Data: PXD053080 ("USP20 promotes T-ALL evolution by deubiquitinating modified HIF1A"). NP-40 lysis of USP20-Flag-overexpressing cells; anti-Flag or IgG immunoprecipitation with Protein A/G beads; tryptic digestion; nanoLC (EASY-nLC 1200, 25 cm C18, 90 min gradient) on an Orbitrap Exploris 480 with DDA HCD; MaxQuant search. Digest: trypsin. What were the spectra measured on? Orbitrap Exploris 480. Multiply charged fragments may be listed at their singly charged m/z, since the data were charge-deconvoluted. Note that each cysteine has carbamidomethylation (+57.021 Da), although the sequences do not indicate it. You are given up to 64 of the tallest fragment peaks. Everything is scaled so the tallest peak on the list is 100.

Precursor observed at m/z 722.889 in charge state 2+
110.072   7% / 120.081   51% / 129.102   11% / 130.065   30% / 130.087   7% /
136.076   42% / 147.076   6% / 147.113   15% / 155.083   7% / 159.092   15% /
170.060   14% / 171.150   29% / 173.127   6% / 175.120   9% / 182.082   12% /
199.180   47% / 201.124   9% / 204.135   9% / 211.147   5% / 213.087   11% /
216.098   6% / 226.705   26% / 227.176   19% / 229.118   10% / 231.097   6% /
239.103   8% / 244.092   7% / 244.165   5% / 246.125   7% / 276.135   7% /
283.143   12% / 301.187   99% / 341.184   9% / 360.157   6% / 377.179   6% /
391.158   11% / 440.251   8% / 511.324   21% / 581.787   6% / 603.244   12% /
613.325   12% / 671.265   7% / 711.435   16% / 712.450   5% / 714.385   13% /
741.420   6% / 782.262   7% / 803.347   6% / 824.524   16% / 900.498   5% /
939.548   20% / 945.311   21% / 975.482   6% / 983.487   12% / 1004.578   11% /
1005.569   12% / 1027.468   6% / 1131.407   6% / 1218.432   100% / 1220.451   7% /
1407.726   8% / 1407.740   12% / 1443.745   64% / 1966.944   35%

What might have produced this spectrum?
ETFQDLSLPIPGK
Confidence: high
Next best: nothing close

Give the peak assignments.
120.08 imm(F); 129.10 y1-H2O; 130.09 y1-NH3; 147.11 y1; 204.14 y2; 213.09 b2-H2O; 231.10 b2; 301.19 y3; 360.16 b3-H2O; 377.18 internal TFQ; 391.16 internal FQD; 511.32 y5; 603.24 b5-H2O; 711.44 y7; 803.35 b7-H2O; 824.52 y8; 939.55 y9

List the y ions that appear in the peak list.
y1, y2, y3, y5, y7, y8 and y9.

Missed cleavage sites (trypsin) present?
No missed sites.

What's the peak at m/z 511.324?
The peak at m/z 511.324 is assigned to y5, which represents the last 5 residues (PIPGK), charge 1+.

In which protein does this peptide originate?
Ubiquitin carboxyl-terminal hydrolase 20 (USP20, Q9Y2K6), residues 470 to 482; it is shared, with other genes numbering 1.